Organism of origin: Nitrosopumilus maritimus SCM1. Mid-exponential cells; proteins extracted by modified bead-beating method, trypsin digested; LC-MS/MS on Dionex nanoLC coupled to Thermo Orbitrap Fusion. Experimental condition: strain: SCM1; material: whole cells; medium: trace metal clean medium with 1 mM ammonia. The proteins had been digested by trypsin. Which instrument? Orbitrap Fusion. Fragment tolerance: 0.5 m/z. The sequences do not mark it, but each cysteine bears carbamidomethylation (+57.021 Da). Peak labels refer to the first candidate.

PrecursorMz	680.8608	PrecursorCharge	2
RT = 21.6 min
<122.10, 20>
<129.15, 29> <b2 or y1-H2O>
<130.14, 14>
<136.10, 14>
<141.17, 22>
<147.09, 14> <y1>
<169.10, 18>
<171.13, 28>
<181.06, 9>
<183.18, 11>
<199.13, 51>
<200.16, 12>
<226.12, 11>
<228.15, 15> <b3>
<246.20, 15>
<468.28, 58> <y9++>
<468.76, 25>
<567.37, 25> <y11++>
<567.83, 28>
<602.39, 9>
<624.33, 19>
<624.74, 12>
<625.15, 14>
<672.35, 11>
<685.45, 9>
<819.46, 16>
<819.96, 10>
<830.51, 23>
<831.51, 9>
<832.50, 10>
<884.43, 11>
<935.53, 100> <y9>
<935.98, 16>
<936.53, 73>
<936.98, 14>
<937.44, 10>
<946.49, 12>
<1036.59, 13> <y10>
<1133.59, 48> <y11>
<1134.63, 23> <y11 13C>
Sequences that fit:
1. AGVPTPDATVAFSK	probable, 90%
Explained intensity: 37%
Bonds covered: 4 of 13
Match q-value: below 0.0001
Protein match: Lysine biosynthesis enzyme LysX (Nmar_1295, A9A1L2)
Neutral mass: 1359.707 Da
Stretches of unproven order: A1-V3, P6-S13